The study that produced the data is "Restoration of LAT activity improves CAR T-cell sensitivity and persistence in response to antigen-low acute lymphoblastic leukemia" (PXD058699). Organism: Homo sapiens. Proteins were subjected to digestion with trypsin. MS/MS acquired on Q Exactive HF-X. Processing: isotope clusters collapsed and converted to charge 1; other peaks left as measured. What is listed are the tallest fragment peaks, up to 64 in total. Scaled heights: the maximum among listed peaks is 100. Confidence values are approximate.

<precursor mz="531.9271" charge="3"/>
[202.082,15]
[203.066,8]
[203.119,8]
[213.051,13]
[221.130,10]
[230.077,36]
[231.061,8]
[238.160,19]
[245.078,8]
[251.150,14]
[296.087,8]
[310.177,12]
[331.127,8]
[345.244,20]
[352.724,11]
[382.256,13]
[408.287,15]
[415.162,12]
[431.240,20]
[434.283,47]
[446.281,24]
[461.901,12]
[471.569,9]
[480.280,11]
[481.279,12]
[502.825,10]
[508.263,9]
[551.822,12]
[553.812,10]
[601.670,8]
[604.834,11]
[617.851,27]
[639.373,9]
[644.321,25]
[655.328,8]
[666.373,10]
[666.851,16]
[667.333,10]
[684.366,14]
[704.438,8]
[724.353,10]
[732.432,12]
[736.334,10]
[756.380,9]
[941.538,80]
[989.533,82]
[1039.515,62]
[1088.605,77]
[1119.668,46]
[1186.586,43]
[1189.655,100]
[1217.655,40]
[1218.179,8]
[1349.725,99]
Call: R(+6)R(+6)T(ph)LLEQLDDDQ
Est. probability: 0.99
Close rivals: none found
Elemental formula: C49[13C]12H105N20O27P; Monoisotopic mass: 1592.7598 Da; Matched intensity: 32%; Taxon: Homo sapiens; Measured neutral mass: 1592.759 Da; Residues whose order the peaks leave open: R1-L4, L8-D11
Explained peaks:
[202.082,15] [n/a]
[203.066,8] [n/a]
[203.119,8] [n/a]
[213.051,13] [n/a]
[221.130,10] [n/a]
[230.077,36] [n/a]
[231.061,8] [n/a]
[238.160,19] [n/a]
[245.078,8] [y2-17]
[251.150,14] [n/a]
[296.087,8] [n/a]
[310.177,12] [b4^2]
[331.127,8] [n/a]
[345.244,20] [n/a]
[352.724,11] [n/a]
[382.256,13] [b6-98^2]
[408.287,15] [b3-98]
[415.162,12] [n/a]
[431.240,20] [b6^2]
[434.283,47] [n/a]
[446.281,24] [b7-98^2]
[461.901,12] [n/a]
[471.569,9] [n/a]
[480.280,11] [n/a]
[481.279,12] [n/a]
[502.825,10] [b8-98^2]
[508.263,9] [n/a]
[551.822,12] [n/a]
[553.812,10] [n/a]
[601.670,8] [n/a]
[604.834,11] [n/a]
[617.851,27] [b10-98^2]
[639.373,9] [n/a]
[644.321,25] [n/a]
[655.328,8] [n/a]
[666.373,10] [n/a]
[666.851,16] [n/a]
[667.333,10] [y11-98^2]
[684.366,14] [n/a]
[704.438,8] [a5]
[724.353,10] [b11^2]
[732.432,12] [b5]
[736.334,10] [n/a]
[756.380,9] [n/a]
[941.538,80] [n/a]
[989.533,82] [b7]
[1039.515,62] [n/a]
[1088.605,77] [n/a]
[1119.668,46] [b9-98]
[1186.586,43] [n/a]
[1189.655,100] [n/a]
[1217.655,40] [n/a]
[1218.179,8] [n/a]
[1349.725,99] [b11-98]